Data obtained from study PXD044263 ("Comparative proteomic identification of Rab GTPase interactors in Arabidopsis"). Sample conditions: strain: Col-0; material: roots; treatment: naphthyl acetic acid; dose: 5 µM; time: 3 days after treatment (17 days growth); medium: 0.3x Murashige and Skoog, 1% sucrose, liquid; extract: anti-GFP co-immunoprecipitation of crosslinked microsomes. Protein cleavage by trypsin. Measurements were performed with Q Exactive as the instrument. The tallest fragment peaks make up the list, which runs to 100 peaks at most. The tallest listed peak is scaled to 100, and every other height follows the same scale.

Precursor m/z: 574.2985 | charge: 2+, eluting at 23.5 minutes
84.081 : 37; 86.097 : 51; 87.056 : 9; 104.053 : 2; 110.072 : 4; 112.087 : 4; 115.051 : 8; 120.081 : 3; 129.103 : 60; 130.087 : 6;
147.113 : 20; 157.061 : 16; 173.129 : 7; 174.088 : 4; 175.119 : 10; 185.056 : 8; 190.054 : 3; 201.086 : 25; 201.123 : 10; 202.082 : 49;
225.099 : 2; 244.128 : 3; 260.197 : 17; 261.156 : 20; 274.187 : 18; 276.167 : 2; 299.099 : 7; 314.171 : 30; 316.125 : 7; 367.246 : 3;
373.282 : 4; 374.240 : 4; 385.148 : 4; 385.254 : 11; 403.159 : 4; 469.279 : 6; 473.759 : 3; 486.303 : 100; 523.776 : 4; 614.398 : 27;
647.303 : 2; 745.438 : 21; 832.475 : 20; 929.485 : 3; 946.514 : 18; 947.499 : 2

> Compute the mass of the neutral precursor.
1146.582 Da [(m/z − 1.00728) × 2].

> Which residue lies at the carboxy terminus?
T (threonine).

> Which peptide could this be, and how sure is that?
1) SNNSMKPLRT [99%]

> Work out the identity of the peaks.
- y4, 486.303
- Imm-L/I, 86.097
- b2, 202.082
- Imm-K-NH3, 84.081
- y5, 614.398
- y6, 745.438
- y7, 832.475
- y8, 946.514
- Imm-N, 87.056
- b2-NH3, 185.056
- b3-NH3, 299.099
- b3, 316.125
- y4-NH3, 469.279
- b4-H2O, 385.148
- b4, 403.159
- Imm-R-NH3, 112.087
- a2, 174.088
- y8²⁺, 473.759
- int. PLR, 367.246
- y8-NH3, 929.485
- Imm-M, 104.053
- y2, 276.167

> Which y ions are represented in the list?
y2, y4, y5, y6, y7 and y8.

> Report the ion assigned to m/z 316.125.
The peak at m/z 316.125 belongs to b3, i.e. the first 3 residues (SNN), charge 1+.

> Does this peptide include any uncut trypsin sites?
The count is 1, after R9.

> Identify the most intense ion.
Ion y4 is the peak at m/z 486.303: the last 4 residues (PLRT), charge 1+.